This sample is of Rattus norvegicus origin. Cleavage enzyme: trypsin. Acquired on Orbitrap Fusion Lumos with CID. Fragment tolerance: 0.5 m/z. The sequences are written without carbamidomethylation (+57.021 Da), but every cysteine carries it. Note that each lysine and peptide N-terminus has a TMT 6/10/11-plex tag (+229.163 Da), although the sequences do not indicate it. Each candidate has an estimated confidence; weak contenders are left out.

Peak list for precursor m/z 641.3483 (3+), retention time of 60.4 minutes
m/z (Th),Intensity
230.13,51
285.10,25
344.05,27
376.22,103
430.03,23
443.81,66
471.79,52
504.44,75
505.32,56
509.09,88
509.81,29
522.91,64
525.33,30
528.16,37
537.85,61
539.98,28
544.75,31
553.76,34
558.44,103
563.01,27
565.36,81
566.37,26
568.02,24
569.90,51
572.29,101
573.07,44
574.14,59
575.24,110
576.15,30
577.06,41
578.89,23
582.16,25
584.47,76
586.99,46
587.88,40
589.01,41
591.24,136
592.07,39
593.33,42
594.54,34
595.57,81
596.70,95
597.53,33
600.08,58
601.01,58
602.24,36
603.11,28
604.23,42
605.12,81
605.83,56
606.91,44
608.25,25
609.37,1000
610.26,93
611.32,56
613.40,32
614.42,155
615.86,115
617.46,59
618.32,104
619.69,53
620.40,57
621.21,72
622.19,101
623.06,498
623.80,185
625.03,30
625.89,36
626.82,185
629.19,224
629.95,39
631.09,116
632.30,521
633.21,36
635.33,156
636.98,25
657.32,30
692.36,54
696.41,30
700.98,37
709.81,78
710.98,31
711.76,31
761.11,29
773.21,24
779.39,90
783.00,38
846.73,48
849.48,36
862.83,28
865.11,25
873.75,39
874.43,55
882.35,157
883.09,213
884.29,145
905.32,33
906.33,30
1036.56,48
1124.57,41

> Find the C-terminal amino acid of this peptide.
K, that is, lysine.

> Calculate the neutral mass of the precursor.
The m/z less the proton mass (1.00728), all multiplied by 3, is 1921.023 Da.

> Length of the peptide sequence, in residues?
13 residues.

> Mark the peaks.
376.22 is y1 +K | 504.44 is y2 +Q | 591.24 is y3 +S | 692.36 is y4 +T | 779.39 is y5 +S | 1036.56 is y8 +TGV | 572.29 is b8 2+ | 615.86 is b9 2+ +S | 635.33 is prec-H2O 3+ | 592.07 is y3 M+1

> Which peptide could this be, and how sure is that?
1) NQREETGVSTSQK [99%]